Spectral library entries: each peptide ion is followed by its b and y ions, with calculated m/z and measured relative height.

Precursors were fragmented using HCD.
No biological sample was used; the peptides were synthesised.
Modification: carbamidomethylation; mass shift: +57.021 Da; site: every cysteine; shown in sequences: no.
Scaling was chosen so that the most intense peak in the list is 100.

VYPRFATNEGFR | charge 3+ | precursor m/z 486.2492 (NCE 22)
263.139 10 [b2]; 379.209 2 [y3]; 597.804 100 [y10²⁺]; 622.294 1 [y5]; 679.336 6 [y11²⁺]

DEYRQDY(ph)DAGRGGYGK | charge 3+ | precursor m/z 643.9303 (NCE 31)
147.113 24 [y1]; 204.134 25 [y2]; 245.077 15 [b2]; 347.685 12 [y7²⁺]; 367.198 4 [y3];
383.204 100 [y8²⁺]; 440.717 6 [y9²⁺]; 481.241 7 [y5]; 562.232 29 [y10²⁺]; 564.241 10 [b4];
583.195 7 [b8²⁺]; 619.746 7 [y11²⁺]; 683.775 2 [y12²⁺]; 692.300 5 [b5]; 694.363 11 [y7];
725.275 10 [b11²⁺]; 761.825 9 [y13²⁺]; 765.400 8 [y8]; 782.297 19 [b13²⁺]; 807.327 33 [b6];
843.357 23 [y14²⁺]; 863.828 37 [b14²⁺]; 880.427 8 [y9]; 892.339 75 [b15²⁺]; 1050.356 5 [b7];
1165.383 44 [b8]; 1236.421 4 [b9]

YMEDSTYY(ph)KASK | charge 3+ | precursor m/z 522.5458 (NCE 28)
147.113 13 [y1]; 234.145 9 [y2]; 295.111 14 [b2]; 305.182 8 [y3]; 420.189 7 [y6²⁺];
433.277 7 [y4]; 470.712 12 [y7²⁺]; 514.228 40 [y8²⁺]; 571.742 28 [y9²⁺]; 636.263 65 [y10²⁺];
676.307 32 [y5]; 701.783 100 [y11²⁺]; 839.370 31 [y6]; 940.418 17 [y7]; 1027.450 17 [y8];
1142.477 14 [y9]; 1271.519 2 [y10]

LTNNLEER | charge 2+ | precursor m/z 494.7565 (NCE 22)
175.119 5 [y1]; 215.139 47 [b2]; 304.162 12 [y2]; 329.182 3 [b3]; 387.691 16 [y6²⁺];
433.204 31 [y3]; 438.215 27 [y7²⁺]; 443.225 9 [b4]; 546.288 15 [y4]; 556.309 6 [b5];
660.331 19 [y5]; 685.352 2 [b6]; 774.374 100 [y6]; 875.422 33 [y7]

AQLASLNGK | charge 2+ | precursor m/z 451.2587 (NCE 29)
147.113 2 [y1]; 200.103 68 [b2]; 204.134 4 [y2]; 313.187 11 [b3]; 318.177 13 [y3];
384.224 1 [b4]; 415.740 1 [y8²⁺]; 431.261 7 [y4]; 518.293 26 [y5]; 589.330 55 [y6];
702.414 100 [y7]

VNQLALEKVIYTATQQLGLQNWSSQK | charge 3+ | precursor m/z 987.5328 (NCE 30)
147.113 9 [y1]; 214.119 10 [b2]; 275.171 5 [y2]; 342.177 26 [b3]; 362.203 21 [y3];
449.235 39 [y4]; 455.261 9 [b4]; 498.298 2 [b9²⁺]; 524.265 2 [y9²⁺]; 526.298 14 [b5];
635.315 22 [y5]; 639.382 11 [b6]; 686.895 6 [b12²⁺]; 722.414 2 [b13²⁺]; 749.358 33 [y6];
768.425 14 [b7]; 772.938 6 [b14²⁺]; 845.431 2 [y15²⁺]; 877.416 26 [y7]; 896.520 7 [b8];
900.996 7 [b16²⁺]; 957.538 7 [b17²⁺]; 990.500 19 [y8]; 995.588 25 [b9]; 1047.522 100 [y9];
1108.672 27 [b10]; 1160.606 42 [y10]; 1161.608 23 [y20²⁺]; 1163.642 2 [b21²⁺]; 1288.664 13 [y11];
1372.783 2 [b12]; 1416.723 3 [y12]; 1443.821 2 [b13]; 1517.771 4 [y13]

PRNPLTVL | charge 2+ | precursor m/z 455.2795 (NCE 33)
132.102 42 [y1]; 231.170 33 [y2]; 233.132 16 [b4²⁺]; 254.161 12 [b2]; 289.674 17 [b5²⁺];
340.198 25 [b6²⁺]; 368.204 32 [b3]; 389.732 7 [b7²⁺]; 465.257 4 [b4]; 578.341 45 [b5];
679.389 100 [b6]; 778.457 41 [b7]; 812.499 1 [y7]

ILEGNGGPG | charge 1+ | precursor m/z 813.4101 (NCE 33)
173.092 100 [y2]; 227.175 25 [b2]; 230.114 18 [y3]; 287.135 10 [y4]; 356.218 8 [b3];
401.178 5 [y5]; 413.239 3 [b4]; 458.199 8 [y6]; 527.282 5 [b5]; 584.304 5 [b6];
587.242 8 [y7]; 641.325 7 [b7]; 700.326 3 [y8]

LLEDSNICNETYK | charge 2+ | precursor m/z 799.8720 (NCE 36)
147.113 24 [y1]; 227.175 68 [b2]; 310.176 28 [y2]; 356.218 6 [b3]; 411.224 40 [y3];
471.245 5 [b4]; 540.266 25 [y4]; 558.277 2 [b5]; 654.309 37 [y5]; 672.320 4 [b6];
785.404 2 [b7]; 814.340 100 [y6]; 927.424 30 [y7]; 1041.467 17 [y8]; 1128.499 25 [y9];
1243.526 26 [y10]; 1372.568 26 [y11]; 1485.653 2 [y12]

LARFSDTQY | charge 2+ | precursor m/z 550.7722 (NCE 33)
182.081 68 [y1]; 185.128 6 [b2]; 310.140 5 [y2]; 341.230 12 [b3]; 345.682 6 [b6²⁺];
396.206 15 [b7²⁺]; 460.235 3 [b8²⁺]; 488.298 3 [b4]; 575.330 13 [b5]; 690.357 100 [b6];
791.405 44 [b7]; 916.416 3 [y7]; 919.463 51 [b8]; 987.453 4 [y8]